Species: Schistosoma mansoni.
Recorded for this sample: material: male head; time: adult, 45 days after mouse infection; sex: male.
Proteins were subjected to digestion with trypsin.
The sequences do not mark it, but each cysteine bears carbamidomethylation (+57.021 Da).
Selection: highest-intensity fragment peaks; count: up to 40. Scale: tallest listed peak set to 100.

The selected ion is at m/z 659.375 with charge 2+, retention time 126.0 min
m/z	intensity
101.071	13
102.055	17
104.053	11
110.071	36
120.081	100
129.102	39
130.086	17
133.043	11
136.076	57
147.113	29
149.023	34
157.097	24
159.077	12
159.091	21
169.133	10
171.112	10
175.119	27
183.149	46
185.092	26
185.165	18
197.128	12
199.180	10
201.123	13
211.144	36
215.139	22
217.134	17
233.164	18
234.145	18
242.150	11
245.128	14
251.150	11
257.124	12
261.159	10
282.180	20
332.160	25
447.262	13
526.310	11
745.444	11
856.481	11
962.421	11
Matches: {"SPFIQLGLEVSK": 0.98}
Modified residues: none; Intensity explained: 37%; Protein: Protein kinase domain-containing protein (A0A3Q0KTA0); Protein's organism: Schistosoma mansoni
What each peak is: 120.081 is imm. F, 129.102 is y1-18, 147.113 is y1, 185.092 is b2, 332.160 is b3, 157.097 is a2, 234.145 is y2, 102.055 is imm. E, 130.086 is y1-17, 101.071 is imm. Q, 745.444 is y7